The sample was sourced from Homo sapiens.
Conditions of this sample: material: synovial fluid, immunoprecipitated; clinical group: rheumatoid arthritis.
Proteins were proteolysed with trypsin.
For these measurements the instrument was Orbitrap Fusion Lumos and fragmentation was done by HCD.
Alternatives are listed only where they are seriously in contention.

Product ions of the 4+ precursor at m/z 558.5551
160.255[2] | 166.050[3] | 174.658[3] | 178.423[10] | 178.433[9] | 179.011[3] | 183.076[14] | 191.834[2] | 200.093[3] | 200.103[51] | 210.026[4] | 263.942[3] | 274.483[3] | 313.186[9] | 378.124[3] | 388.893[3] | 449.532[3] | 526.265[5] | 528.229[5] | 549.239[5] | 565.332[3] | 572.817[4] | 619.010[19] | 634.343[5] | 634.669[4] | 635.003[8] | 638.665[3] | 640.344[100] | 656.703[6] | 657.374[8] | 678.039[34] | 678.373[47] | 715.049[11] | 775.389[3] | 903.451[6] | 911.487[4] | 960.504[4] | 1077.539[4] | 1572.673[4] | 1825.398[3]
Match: AQIPILRM[+15.9949]NFKQELNGNTK
Confidence in the match: highly likely
Modified residues: oxidation on M8 | Chemical formula: C97H163N29O29S | Intensity explained: 64% | Source protein: Apolipoprotein B-100 (APOB, P04114) | Protein's organism: Homo sapiens | Neutral mass: 2230.191 Da | Stretches of unproven order: A1-Q2, I5-K11, E13-K19
Matched peaks: 183.076 = b2-NH3; 200.103 = b2; 313.186 = b3; 640.344 = y16^3; 678.039 = y17^3; 678.373 = y17^3+i; 775.389 = y7; 903.451 = y8; 911.487 = y15^2